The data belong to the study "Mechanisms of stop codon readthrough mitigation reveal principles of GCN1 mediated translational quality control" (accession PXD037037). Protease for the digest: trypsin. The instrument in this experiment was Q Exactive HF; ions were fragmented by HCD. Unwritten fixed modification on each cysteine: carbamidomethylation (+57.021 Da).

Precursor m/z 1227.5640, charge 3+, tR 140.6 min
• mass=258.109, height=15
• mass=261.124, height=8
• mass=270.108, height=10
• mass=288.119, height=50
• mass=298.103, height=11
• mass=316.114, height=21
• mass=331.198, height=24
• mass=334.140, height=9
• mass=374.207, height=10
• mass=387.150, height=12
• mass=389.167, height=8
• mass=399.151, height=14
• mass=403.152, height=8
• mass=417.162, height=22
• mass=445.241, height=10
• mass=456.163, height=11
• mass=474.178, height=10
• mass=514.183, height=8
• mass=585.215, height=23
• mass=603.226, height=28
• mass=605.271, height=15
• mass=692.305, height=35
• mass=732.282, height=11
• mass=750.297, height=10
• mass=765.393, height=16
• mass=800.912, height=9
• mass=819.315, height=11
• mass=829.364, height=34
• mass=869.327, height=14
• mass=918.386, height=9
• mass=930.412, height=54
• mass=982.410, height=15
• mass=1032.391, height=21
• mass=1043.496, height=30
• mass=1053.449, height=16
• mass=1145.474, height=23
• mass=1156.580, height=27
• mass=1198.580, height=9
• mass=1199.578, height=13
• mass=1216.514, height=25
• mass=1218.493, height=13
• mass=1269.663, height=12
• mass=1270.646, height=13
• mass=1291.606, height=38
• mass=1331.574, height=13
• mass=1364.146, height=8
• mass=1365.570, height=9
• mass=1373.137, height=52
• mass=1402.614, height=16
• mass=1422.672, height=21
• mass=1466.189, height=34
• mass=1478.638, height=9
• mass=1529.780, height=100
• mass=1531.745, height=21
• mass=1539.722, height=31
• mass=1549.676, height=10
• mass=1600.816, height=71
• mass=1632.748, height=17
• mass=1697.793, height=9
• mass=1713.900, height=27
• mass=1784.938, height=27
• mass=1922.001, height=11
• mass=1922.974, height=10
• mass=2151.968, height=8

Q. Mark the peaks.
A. 331.198 = y3; 445.241 = y4; 605.271 = y5; 692.305 = y6; 829.364 = y7; 930.412 = y8; 1043.496 = y9; 1156.580 = y10; 1269.663 = y11; 1529.780 = y13; 765.393 = y13(2+); 1600.816 = y14; 800.912 = y14(2+); 1713.900 = y15; 1784.938 = y16; 1922.001 = y17; 1198.580 = y21(2+); 1291.606 = y23(2+); 1373.137 = y24(2+); 1422.672 = y25(2+); 1466.189 = y26(2+); 1539.722 = y27(2+); 1632.748 = y29(2+); 288.119 = b3; 417.162 = b4; 603.226 = b6; 750.297 = b7; 1364.146 = y24-18(2+); 270.108 = b3-18; 399.151 = b4-18; 585.215 = b6-18; 732.282 = b7-18; 819.315 = b8-18; 918.386 = b9-18; 389.167 = a4; 258.109 = internal AEG; 261.124 = internal PY; 298.103 = internal DAE-18; 316.114 = internal DAE; 334.140 = internal GEF; 374.207 = internal PYL; 387.150 = internal AEGE

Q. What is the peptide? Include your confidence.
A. TDAEGEFSVYGEEDETHAIAPYLLITHSCNPSK, 99%

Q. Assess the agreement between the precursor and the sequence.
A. From the calculated m/z, 1227.5614, an error of +2.1 ppm follows.